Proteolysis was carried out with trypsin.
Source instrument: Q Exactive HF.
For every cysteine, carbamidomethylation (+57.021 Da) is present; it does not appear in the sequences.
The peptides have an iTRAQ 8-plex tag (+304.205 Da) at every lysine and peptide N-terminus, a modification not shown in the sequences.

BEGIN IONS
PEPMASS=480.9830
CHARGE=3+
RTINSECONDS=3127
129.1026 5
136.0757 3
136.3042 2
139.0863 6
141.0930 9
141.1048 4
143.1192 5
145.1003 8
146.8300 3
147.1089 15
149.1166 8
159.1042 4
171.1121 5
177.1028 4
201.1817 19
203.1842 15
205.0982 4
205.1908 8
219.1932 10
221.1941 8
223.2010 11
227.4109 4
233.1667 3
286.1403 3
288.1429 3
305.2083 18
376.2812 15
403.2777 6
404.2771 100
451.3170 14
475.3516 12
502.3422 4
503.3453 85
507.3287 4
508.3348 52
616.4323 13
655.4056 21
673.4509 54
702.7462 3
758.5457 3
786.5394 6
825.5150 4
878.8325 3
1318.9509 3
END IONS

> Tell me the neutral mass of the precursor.
1439.927 Da, where the mass equals 3 times (m/z − 1.00728).

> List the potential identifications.
VVIGLFGK
P(correct): 99%

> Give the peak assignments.
b1 404.2771, b2 503.3453, b4 673.4509, y2 508.3348, y3 655.4056, a1 376.2812, y1 451.3170, b3 616.4323, a2 475.3516, b5 786.5394, internal IG-CO 143.1192, internal IG 171.1121, internal FG-CO 177.1028, internal FG 205.0982, y5 825.5150, a5 758.5457

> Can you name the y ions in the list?
y1, y2, y3 and y5.

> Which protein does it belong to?
Peptidyl-prolyl cis-trans isomerase (PPIB, A0A8C2NNV8), residues 60 to 67.

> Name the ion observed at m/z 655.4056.
m/z 655.4056 is assigned as y3, that is, the last 3 residues (FGK), charge 1+.